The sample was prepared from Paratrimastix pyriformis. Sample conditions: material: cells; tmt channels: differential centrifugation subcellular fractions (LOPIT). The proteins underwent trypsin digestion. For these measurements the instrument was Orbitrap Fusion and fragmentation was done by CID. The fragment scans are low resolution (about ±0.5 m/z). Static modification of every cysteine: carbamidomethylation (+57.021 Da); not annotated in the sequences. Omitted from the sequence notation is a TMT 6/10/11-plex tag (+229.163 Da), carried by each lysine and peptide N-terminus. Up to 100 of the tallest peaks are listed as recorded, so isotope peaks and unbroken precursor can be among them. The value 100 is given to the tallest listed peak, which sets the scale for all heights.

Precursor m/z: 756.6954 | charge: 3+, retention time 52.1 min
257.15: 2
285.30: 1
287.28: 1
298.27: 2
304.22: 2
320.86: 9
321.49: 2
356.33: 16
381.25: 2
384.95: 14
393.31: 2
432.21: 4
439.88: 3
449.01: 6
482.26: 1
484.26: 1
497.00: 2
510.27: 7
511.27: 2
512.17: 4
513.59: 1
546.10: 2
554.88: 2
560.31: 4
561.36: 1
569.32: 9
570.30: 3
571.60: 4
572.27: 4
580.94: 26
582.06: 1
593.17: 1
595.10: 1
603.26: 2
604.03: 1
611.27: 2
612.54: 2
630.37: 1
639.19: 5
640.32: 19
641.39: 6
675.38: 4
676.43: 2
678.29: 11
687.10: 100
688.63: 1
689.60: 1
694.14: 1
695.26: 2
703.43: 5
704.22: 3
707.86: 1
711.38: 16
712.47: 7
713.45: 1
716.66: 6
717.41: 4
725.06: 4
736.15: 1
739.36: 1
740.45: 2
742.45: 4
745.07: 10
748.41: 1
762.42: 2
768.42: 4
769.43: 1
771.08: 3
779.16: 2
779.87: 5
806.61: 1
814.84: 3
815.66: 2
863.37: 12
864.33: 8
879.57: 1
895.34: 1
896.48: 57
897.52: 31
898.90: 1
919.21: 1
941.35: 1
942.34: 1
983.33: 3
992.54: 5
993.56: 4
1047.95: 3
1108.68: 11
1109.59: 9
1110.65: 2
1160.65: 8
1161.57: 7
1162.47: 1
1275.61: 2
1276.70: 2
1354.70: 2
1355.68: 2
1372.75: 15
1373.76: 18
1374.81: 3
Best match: GPQGAAGQPDPAETSDQQER
Assignment confidence: 99%
Competing matches: nothing close
Monoisotopic mass: 2267.0617 Da
Error: +1.2 ppm
Matched intensity: 74%
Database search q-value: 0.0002
From protein: tRNA-splicing endonuclease positive effector (PAPYR_10549, A0ABQ8U5S2)
Protein positions: 1100-1119
Order not shown by the fragments: G1-Q3, T14-S15, Q18-R20
Peak assignments:
- 432.21: y(3)
- 560.31: y(4)
- 675.38: y(5)
- 863.37: y(7)
- 992.54: y(8)
- 1160.65: y(10)
- 580.94: y(10)++
- 1372.75: y(12)
- 687.10: y(12)++
- 814.84: y(15)++
- 512.17: b(3)
- 569.32: b(4)
- 640.32: b(5)
- 320.86: b(5)++
- 711.38: b(6)
- 768.42: b(7)
- 384.95: b(7)++
- 896.48: b(8)
- 993.56: b(9)
- 1108.68: b(10)
- 603.26: b(11)++
- 703.43: b(13)++
- 745.07: b(14)-H2O++
- 740.45: a(7)
- 356.33: a(2) or b(6)++
- 678.29: y(12)-NH3++ or y(12)-H2O++
- 561.36: y(4) isotope
- 570.30: b(4) isotope
- 641.39: b(5) isotope
- 676.43: y(5) isotope
- 712.47: b(6) isotope
- 769.43: b(7) isotope
- 864.33: y(7) isotope
- 897.52: b(8) isotope
- 1109.59: b(10) isotope
- 1161.57: y(10) isotope